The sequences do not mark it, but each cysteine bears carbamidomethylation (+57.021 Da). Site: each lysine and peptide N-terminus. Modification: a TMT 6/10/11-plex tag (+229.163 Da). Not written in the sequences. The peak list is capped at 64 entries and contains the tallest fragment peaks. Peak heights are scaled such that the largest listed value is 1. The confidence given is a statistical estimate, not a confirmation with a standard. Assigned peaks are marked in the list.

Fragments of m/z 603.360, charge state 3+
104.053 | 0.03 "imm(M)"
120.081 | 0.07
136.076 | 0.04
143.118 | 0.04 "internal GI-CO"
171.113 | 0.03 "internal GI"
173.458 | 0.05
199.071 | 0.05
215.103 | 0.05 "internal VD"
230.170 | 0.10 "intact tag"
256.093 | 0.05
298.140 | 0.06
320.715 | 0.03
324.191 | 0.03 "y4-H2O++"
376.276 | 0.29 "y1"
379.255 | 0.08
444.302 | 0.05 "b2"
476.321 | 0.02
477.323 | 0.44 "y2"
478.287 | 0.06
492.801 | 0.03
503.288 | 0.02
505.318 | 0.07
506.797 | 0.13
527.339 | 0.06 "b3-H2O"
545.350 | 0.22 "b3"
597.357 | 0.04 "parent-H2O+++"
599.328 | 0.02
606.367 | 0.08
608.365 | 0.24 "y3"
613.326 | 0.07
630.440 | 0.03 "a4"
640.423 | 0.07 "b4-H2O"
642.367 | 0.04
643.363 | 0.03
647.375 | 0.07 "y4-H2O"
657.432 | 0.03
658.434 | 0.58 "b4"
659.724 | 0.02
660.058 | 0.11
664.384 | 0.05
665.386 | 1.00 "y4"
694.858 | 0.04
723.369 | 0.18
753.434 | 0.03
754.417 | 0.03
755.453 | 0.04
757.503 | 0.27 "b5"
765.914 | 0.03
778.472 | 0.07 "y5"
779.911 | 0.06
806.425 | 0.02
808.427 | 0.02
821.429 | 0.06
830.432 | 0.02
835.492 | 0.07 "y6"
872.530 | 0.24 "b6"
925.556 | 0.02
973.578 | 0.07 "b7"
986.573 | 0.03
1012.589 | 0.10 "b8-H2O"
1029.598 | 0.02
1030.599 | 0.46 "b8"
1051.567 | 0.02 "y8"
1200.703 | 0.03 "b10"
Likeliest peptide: TLTIVDTGIGMTK
Assignment confidence: uncertain, 50%
Competing matches: TLTLVDTGIGMTK (uncertain, 50%)
I/L variants: identical fragment masses.
Neutral mass: 1807.058 Da

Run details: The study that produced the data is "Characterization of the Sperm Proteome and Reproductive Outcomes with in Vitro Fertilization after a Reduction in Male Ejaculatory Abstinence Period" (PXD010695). The sample was obtained from Homo sapiens. Digestion enzyme: trypsin. Fragmentation was carried out by HCD, with Orbitrap Fusion as the instrument.